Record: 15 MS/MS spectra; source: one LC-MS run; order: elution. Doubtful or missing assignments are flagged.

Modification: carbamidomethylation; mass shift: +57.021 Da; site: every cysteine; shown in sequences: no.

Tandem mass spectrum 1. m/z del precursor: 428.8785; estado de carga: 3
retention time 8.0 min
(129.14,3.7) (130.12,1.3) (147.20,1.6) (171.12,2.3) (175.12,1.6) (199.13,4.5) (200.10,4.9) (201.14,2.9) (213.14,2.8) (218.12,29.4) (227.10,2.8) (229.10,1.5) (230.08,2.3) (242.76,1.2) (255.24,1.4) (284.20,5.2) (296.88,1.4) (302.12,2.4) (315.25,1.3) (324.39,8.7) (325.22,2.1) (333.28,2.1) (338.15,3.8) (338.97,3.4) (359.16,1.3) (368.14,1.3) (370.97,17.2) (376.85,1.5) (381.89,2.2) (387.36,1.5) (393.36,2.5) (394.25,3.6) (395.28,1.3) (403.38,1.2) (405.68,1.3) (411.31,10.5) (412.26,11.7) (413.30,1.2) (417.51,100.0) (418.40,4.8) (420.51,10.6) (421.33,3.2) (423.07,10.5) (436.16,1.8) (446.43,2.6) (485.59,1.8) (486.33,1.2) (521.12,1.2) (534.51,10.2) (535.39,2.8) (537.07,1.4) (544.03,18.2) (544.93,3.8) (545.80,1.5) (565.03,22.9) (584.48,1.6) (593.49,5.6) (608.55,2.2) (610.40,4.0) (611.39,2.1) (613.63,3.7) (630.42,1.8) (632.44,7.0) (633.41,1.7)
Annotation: none
Sequences that fit: unknown

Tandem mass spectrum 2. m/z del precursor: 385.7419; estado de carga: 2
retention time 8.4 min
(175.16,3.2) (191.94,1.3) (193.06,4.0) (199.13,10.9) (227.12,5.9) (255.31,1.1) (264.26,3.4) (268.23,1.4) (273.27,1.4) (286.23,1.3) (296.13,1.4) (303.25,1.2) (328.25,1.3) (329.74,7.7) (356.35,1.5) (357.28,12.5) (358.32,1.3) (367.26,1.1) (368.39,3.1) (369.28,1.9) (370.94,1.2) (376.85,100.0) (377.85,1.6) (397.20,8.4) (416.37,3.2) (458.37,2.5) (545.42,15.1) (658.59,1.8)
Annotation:
y3: 357.28
y4: 458.37
b4-NH3: 397.20
precursor-H2O++: 376.85
y3 iso1: 358.32
Sequences that fit: {"QAITPLK": "60%"}

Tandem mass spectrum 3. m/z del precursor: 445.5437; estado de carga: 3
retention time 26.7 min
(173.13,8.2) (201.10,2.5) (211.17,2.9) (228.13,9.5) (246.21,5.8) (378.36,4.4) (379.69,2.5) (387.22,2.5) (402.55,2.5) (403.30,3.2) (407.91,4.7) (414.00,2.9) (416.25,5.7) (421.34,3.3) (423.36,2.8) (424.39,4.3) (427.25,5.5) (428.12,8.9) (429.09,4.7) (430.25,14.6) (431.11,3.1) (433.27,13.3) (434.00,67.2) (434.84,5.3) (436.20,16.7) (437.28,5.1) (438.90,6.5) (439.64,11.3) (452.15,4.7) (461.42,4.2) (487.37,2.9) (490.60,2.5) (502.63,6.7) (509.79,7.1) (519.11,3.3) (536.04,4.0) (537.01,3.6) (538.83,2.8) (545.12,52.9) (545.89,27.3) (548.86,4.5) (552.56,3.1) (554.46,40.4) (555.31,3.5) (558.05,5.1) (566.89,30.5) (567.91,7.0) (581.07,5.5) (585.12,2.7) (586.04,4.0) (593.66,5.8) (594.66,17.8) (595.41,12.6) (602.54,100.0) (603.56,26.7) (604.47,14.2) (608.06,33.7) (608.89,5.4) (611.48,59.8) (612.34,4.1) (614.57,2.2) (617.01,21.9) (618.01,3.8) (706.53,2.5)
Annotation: none
Sequences that fit: unknown

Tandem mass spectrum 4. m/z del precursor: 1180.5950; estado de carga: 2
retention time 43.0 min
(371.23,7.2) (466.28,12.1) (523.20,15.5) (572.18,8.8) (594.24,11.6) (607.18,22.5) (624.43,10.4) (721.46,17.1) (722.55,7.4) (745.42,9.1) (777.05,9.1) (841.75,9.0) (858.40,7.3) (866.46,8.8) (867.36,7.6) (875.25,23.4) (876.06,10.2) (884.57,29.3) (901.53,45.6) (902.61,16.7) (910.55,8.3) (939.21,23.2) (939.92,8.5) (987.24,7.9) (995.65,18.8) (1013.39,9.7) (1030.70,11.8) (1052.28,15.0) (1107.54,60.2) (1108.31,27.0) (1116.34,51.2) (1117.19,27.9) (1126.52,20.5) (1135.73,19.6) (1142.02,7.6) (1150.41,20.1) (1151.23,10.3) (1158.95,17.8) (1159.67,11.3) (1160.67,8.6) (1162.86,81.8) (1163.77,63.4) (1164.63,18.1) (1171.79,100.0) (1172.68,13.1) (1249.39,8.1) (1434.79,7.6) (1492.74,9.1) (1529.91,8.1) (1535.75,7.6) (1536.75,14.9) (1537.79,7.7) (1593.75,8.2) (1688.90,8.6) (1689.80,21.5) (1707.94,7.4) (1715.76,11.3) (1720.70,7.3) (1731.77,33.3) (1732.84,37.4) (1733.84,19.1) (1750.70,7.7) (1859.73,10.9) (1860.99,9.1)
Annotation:
y5: 624.43
y7: 901.53
y8: 1030.70
y12++: 777.05
y14++: 875.25
y15++: 910.55
y16++: 939.21
y18++: 1052.28
y19++: 1116.34
y6-NH3: 721.46
y7-NH3: 884.57
y9-H2O: 1159.67
y11-NH3: 1434.79
y12-NH3: 1535.75
y14-NH3: 1731.77
b4-H2O: 466.28
b5-H2O: 523.20
b6-H2O: 594.24
y17++ or b17++: 995.65
precursor-H2O++: 1171.79
y6-NH3 iso1: 722.55
y7 iso1: 902.61
y9-H2O iso1: 1160.67
y14-NH3 iso1: 1732.84
Sequences that fit: {"EQILGAPVTCNFEYNPRPVR": "99%"}
Mods: only the fixed ones | Calculated monoisotopic mass: 2359.1743 Da | Protein's organism: Trypanosoma brucei

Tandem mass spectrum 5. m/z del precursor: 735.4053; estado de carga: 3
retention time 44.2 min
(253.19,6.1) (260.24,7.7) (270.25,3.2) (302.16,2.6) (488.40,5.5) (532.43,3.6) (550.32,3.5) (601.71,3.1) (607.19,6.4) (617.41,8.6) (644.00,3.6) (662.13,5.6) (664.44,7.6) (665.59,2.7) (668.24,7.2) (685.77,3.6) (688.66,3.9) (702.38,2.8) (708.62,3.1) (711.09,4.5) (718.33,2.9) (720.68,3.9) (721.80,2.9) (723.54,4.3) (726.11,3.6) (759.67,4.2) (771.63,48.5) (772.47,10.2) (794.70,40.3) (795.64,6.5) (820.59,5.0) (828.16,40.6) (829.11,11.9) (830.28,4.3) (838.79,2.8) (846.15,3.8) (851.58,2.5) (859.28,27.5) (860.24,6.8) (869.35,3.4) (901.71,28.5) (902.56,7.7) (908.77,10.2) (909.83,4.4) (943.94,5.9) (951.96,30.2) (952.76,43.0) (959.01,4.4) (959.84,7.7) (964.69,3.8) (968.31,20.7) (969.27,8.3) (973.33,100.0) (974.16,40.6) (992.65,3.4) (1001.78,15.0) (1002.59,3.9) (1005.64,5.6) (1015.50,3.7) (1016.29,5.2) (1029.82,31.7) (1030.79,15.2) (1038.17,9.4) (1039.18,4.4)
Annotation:
y2: 260.24
y4: 488.40
y5: 617.41
y8: 992.65
y15++: 846.15
y17++: 968.31
b2: 270.25
b12++: 688.66
b14++: 794.70
b15++: 859.28
b16++: 908.77
b17++: 973.33
b18++: 1029.82
b2-NH3: 253.19
Sequences that fit: {"LRPFTGLTAVRYPDEVELK": "90%"}
Mods: none | Calculated monoisotopic mass: 2203.2001 Da | Protein's organism: Trypanosoma brucei

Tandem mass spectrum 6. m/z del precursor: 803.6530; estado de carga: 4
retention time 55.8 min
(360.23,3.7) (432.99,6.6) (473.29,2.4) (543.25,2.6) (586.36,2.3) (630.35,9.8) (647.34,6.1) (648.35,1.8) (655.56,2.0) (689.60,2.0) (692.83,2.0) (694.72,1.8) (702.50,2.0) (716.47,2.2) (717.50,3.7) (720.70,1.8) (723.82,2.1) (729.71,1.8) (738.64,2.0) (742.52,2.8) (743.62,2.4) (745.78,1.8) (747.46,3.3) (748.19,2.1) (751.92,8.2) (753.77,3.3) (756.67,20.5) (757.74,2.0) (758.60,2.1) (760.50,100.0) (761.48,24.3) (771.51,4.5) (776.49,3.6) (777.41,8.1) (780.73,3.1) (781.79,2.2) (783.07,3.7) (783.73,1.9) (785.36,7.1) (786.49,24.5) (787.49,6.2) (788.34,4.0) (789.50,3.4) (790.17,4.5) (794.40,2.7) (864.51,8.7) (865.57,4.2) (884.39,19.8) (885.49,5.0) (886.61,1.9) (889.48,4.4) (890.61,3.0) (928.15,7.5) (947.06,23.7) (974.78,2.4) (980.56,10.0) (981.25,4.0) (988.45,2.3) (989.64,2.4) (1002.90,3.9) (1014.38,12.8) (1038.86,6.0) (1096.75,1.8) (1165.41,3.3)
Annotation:
y17++: 760.50
b7: 776.49
b5-H2O: 543.25
b6-H2O: 630.35
Sequences that fit: {"SELCASKVM[Oxidation]KQVTTISPVTASGASVGDSAGTR": "80%"}

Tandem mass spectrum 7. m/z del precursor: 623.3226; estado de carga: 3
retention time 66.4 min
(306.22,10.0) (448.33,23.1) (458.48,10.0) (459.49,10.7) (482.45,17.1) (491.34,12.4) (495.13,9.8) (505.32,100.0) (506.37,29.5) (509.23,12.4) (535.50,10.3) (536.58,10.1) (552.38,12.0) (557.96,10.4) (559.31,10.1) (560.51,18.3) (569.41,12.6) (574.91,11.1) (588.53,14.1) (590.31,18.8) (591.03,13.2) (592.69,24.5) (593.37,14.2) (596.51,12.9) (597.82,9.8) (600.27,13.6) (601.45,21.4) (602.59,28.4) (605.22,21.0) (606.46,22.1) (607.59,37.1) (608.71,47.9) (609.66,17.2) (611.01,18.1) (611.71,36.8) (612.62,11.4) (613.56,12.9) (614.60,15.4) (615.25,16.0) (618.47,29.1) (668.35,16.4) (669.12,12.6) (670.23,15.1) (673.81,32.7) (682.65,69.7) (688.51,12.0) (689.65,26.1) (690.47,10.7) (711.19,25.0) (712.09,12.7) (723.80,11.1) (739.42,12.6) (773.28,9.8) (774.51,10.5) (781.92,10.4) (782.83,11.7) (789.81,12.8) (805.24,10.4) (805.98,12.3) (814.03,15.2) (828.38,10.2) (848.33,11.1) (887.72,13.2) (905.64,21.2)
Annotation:
y2: 306.22
y4: 448.33
y5: 505.32
y6: 618.47
y9: 905.64
y12++: 602.59
b8++: 482.45
b12++: 682.65
b13++: 711.19
y6-NH3: 601.45
y5 iso1: 506.37
Sequences that fit: {"FDRVFNAIDTAIGAAMR": "75%"}

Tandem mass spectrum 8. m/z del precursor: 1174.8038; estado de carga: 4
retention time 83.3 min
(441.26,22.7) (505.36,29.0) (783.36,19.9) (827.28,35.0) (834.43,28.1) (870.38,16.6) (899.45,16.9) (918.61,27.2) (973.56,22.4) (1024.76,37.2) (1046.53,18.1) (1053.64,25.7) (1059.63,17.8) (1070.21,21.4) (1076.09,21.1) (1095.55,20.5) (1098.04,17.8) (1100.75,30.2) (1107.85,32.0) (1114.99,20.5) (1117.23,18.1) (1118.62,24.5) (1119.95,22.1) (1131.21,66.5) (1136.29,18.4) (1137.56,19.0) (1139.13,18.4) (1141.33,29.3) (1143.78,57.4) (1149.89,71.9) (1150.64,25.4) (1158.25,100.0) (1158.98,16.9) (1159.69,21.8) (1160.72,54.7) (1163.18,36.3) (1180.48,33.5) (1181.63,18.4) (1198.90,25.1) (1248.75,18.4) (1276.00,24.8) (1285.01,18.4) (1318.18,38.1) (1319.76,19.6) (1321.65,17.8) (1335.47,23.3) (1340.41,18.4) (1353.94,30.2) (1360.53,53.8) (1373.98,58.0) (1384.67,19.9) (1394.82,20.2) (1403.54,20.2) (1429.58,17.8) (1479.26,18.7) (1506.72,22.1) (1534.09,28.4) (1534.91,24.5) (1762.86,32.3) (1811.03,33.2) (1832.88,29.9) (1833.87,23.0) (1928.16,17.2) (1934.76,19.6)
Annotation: none
Sequences that fit: no peptide assigned

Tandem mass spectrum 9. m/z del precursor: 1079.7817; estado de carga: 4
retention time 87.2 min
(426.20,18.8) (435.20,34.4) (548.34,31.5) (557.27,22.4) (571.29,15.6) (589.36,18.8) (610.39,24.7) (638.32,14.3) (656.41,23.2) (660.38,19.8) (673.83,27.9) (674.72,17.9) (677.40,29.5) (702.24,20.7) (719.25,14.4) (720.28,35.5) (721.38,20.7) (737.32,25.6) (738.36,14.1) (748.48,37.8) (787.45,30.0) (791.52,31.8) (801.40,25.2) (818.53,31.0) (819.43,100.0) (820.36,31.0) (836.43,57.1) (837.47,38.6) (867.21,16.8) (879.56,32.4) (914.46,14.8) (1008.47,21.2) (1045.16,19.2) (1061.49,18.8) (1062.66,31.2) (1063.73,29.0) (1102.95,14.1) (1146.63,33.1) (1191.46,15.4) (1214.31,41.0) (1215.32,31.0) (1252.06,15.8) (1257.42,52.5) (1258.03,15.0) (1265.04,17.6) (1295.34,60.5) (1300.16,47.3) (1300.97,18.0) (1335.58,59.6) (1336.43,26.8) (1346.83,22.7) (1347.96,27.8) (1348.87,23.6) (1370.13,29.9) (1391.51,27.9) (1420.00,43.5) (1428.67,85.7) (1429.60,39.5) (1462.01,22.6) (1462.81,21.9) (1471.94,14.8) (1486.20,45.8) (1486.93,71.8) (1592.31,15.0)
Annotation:
y3: 435.20
y4: 548.34
y5: 677.40
y6: 748.48
y7: 879.56
y8: 1008.47
y11: 1346.83
y11++: 673.83
b6: 571.29
b14: 1471.94
b21++: 1102.95
b25+++: 867.21
b26++: 1335.58
b28++: 1428.67
b29++: 1486.20
b36+++: 1257.42
y5-NH3: 660.38
Sequences that fit: {"AALAEDVSHGFYPLLVCGVFGSHVAASVDPLQEMAELCQK": "90%"}
Mods: only the fixed ones | Calculated monoisotopic mass: 4315.0752 Da | Protein's organism: Trypanosoma brucei

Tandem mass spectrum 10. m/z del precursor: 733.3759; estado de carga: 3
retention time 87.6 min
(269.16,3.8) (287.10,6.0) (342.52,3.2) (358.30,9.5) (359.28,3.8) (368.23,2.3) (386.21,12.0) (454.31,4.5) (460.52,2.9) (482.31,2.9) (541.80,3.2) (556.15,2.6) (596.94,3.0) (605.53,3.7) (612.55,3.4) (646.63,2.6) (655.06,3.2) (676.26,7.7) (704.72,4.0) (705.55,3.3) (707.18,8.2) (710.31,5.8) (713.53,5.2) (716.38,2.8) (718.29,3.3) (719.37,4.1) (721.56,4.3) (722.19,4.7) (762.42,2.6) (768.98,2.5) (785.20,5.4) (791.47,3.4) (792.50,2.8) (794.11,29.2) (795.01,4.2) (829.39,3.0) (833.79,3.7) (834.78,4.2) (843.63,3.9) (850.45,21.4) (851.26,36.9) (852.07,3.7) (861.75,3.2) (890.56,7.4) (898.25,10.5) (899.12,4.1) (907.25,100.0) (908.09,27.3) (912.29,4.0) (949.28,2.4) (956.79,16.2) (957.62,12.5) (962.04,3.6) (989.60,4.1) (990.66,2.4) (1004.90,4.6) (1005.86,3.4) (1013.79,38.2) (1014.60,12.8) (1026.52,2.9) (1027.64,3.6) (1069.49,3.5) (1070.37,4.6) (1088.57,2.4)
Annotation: none
Sequences that fit: no confident match

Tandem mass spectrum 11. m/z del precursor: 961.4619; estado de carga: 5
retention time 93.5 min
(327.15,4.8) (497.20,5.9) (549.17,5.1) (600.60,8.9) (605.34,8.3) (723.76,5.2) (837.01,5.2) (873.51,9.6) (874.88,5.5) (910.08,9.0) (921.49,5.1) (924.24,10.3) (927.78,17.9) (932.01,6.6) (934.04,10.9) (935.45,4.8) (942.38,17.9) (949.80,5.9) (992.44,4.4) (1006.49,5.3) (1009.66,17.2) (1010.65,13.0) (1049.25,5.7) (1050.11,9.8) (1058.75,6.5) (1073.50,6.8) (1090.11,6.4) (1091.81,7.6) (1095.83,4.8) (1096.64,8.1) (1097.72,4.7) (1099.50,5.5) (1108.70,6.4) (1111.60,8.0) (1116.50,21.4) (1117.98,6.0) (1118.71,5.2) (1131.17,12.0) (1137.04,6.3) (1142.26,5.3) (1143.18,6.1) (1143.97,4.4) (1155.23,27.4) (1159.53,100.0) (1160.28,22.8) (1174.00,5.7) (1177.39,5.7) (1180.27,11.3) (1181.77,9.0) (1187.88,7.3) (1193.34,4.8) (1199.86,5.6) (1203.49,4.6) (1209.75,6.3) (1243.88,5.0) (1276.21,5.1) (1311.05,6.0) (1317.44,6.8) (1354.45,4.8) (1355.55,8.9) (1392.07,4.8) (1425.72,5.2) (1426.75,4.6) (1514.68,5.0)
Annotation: none
Sequences that fit: not identified

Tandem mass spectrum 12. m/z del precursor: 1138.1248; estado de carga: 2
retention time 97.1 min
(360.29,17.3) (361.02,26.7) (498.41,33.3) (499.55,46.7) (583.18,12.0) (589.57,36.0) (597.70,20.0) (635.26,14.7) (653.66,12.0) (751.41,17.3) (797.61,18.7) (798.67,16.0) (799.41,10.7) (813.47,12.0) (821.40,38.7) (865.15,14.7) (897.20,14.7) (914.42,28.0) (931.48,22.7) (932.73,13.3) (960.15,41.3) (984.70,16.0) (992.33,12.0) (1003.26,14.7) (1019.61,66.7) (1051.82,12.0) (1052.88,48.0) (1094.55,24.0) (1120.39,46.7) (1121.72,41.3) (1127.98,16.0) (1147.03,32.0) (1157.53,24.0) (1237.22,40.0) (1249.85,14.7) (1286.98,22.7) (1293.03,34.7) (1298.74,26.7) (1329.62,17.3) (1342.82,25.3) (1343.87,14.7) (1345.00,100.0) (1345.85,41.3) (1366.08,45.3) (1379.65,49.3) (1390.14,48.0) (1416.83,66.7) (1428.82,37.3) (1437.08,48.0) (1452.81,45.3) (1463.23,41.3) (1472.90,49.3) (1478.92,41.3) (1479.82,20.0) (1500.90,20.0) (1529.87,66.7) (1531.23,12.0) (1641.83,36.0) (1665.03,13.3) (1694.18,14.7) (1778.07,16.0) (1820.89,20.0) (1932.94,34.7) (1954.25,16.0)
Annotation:
y4: 498.41
y5: 597.70
y7: 797.61
y11: 1286.98
y14: 1529.87
y16: 1820.89
b5: 583.18
b8: 932.73
b12: 1379.65
b13: 1478.92
b16: 1778.07
b8-H2O: 914.42
b13 iso1: 1479.82
Sequences that fit: {"LMLPQYSVGCVMVSLVPLLR": "75%"}

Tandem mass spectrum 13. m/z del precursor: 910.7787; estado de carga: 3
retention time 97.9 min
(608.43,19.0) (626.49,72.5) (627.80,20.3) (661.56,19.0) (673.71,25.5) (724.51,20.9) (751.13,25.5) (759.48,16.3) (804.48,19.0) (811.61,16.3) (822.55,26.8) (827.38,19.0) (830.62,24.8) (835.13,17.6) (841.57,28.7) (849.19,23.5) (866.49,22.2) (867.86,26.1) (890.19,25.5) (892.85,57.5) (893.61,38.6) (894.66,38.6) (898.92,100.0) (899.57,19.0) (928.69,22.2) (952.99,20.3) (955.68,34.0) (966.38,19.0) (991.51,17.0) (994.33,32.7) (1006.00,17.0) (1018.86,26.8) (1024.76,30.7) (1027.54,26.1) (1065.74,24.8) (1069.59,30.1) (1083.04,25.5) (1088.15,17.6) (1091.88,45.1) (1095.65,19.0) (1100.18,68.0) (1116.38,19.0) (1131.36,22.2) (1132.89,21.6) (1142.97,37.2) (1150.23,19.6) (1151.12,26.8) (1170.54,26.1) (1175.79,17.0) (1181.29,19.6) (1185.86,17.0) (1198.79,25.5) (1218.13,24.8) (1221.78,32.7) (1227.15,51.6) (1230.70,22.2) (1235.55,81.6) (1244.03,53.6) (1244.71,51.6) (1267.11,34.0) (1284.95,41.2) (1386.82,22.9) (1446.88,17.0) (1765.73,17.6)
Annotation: none
Sequences that fit: unidentified

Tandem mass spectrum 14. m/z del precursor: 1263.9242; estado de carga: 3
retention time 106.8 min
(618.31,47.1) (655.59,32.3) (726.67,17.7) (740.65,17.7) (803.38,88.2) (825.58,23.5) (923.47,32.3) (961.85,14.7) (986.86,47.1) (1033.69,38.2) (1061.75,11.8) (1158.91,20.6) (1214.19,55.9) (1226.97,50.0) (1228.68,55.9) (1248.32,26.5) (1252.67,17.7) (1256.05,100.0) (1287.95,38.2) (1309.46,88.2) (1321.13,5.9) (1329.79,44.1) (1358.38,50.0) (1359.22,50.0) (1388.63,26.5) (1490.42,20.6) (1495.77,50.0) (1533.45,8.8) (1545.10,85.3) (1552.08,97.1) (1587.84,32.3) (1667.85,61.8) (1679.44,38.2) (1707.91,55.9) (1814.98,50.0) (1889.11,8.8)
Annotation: none
Sequences that fit: no confident match

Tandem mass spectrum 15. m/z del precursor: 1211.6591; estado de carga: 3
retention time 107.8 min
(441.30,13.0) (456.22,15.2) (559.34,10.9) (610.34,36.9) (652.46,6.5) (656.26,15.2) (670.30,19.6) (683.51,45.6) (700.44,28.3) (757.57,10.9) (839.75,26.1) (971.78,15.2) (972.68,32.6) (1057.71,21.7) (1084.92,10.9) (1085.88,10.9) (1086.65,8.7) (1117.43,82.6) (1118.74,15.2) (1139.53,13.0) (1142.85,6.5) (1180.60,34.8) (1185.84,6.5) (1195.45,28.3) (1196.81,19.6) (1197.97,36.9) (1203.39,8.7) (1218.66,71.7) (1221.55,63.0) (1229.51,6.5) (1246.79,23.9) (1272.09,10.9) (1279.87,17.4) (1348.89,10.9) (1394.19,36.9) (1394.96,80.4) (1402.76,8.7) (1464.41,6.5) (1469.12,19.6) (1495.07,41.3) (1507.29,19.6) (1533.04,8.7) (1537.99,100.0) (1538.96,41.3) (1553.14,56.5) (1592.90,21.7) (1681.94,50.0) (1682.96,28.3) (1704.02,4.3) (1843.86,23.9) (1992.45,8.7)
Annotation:
y9: 971.78
y10: 1084.92
y11: 1197.97
y13: 1394.19
y14: 1507.29
b10: 1117.43
b11: 1246.79
b23++: 1218.66
y12-NH3: 1279.87
b11-NH3: 1229.51
Sequences that fit: {"ADGSEVPWFQEPPPQLFSGGIPVILPFAPSIIVK": "85%"}
Mods: none | Calculated monoisotopic mass: 3631.9330 Da | Protein's organism: Trypanosoma brucei

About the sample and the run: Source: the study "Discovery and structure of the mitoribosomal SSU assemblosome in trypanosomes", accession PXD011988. Sample origin: Trypanosoma brucei brucei TREU927. The protein sample was treated with trypsin for digestion. Analysis was carried out on LTQ Orbitrap Elite. The fragment scans are low resolution (about ±0.5 m/z).